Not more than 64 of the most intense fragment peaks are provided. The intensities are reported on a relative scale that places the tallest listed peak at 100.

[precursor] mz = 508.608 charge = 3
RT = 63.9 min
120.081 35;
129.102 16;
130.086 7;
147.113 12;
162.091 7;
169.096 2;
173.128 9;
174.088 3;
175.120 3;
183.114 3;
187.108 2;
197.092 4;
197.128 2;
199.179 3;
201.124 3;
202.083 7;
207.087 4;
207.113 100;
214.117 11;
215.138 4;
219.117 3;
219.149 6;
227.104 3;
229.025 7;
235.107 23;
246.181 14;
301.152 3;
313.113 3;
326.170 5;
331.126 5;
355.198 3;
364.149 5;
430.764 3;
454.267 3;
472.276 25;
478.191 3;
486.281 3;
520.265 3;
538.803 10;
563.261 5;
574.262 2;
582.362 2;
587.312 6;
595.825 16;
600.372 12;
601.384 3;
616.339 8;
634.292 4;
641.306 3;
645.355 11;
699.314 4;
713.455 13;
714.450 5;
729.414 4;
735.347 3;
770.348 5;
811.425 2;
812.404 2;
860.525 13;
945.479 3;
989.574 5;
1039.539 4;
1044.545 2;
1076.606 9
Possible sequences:
  SFVNSEFLKPEVK: 0.99
Theoretical neutral mass: 1522.8031 Da
Bonds covered: 10 of 12
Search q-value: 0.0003
Taxon: Homo sapiens
Residues whose order the peaks leave open: S1-F2, P10-E11
Interpreted peaks: 147.113 -> y1, 246.181 -> y2, 472.276 -> y4, 600.372 -> y5, 713.455 -> y6, 860.525 -> y7, 430.764 -> y7 2+, 989.574 -> y8, 1076.606 -> y9, 538.803 -> y9 2+, 595.825 -> y10 2+, 645.355 -> y11 2+, 235.107 -> b2, 129.102 -> y1-H2O, 130.086 -> y1-NH3, 454.267 -> y4-H2O, 582.362 -> y5-H2O, 486.281 -> y8-H2O 2+, 587.312 -> y10-NH3 2+, 207.113 -> a2, 174.088 -> NS-CO internal, 202.083 -> NS internal, 214.117 -> VN internal, 227.104 -> PE internal, 301.152 -> VNS internal, 313.113 -> NSE-H2O internal, 326.170 -> PEV internal, 331.126 -> NSE internal, 355.198 -> KPE internal, 364.149 -> SEF internal, 478.191 -> NSEF internal, 120.081 -> Imm-F

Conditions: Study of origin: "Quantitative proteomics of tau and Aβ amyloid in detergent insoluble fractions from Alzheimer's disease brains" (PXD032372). Origin (species): Homo sapiens. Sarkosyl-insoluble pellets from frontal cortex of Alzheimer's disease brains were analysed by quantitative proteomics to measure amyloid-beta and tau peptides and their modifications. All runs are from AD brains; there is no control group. Recorded for this sample: material: frontal cortex; clinical group: Alzheimer's disease. The peptides come from proteins digested with trypsin. Run on Orbitrap Eclipse, fragmented with HCD.